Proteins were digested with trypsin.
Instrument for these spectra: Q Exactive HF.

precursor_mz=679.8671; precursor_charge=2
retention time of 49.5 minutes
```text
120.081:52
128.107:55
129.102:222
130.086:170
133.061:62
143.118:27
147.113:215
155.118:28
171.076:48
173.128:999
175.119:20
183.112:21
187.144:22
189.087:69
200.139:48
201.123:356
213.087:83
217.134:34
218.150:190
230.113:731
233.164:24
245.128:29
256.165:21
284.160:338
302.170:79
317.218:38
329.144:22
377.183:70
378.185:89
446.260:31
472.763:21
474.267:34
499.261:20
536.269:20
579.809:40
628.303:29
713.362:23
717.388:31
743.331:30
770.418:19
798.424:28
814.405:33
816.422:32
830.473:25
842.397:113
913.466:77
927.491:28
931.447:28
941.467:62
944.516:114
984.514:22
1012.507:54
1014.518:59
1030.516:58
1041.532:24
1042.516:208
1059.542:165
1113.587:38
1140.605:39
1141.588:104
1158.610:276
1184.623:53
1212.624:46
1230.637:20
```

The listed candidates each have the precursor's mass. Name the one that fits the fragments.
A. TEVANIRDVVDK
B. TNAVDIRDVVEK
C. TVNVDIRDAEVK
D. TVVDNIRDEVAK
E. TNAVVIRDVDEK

D fits best. Count the b and y ions that match: 2 for A, 4 for B, 10 for C, 16 for D and 2 for E.

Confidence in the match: 99%
Explained peaks:
mz,ion
147.113,y1
218.150,y2
317.218,y3
446.260,y4
717.388,y6
830.473,y7
944.516,y8
472.763,y8++
1059.542,y9
1158.610,y10
579.809,y10++
201.123,b2
913.466,b8
1042.516,b9
1141.588,b10
1212.624,b11
129.102,y1-H2O
130.086,y1-NH3
200.139,y2-H2O
927.491,y8-NH3
1041.532,y9-H2O
1140.605,y10-H2O
183.112,b2-H2O
173.128,a2
1014.518,a9
1113.587,a10
1184.623,a11
329.144,internal VDN
499.261,internal DNIR